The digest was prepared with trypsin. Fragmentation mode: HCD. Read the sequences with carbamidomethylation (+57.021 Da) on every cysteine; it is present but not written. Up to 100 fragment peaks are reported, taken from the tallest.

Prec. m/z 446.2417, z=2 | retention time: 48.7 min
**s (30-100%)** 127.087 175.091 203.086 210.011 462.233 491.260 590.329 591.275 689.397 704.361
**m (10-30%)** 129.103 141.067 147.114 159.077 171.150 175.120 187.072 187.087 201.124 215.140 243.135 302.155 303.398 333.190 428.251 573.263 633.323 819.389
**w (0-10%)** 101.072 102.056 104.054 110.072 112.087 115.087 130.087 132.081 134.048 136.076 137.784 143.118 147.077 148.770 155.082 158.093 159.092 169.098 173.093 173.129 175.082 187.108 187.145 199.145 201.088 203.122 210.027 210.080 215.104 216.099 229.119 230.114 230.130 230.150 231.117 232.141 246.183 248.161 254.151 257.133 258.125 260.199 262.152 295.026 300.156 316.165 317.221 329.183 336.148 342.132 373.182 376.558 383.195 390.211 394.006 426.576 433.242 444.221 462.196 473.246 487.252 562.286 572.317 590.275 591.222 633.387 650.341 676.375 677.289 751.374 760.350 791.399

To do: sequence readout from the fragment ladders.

The uncharged mass of the precursor at m/z 446.2417 (2+) is 890.469 Da.

y-ion series, C-terminus onward, starting at 19.018 (water plus a proton):
y1 175.120: +156.102 = R
y2 262.152: +87.032 = S
y3 390.211: +128.059 = Q
y4 491.260: +101.049 = T
y5 590.329: +99.069 = V
y6 689.397: +99.068 = V
Gap from the last y ion to MH+: 202.08 = tentatively A + M, or T + T, order unknown

b ladder, read from the N-terminal end, beginning with a proton (1.007):
b2 203.086: +202.079 = tentatively A + M, or D + S, or T + T, order unknown
b3 302.155: +99.069 = V

Reading, N- to C-terminus: <gap 202.079>VVTQSR (unresolved stretches are given as masses).

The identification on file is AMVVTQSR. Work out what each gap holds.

202.079: AM, 202.078 by calculation
The peptide's calculated mass is 890.464 Da.

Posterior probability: 0.99
Fragment annotation:
y1: 175.120
y2: 262.152
y3: 390.211
y4: 491.260
y5: 590.329
y6: 689.397
b2: 203.086
b3: 302.155
y1-NH3: 158.093
y3-NH3: 373.182
y4-H2O: 473.246
y5-H2O: 572.317
a2: 175.091
int. VTQ: 329.183
int. VVTQ: 428.251
imm. Q: 101.072
imm. M: 104.054
imm. R-NH3: 112.087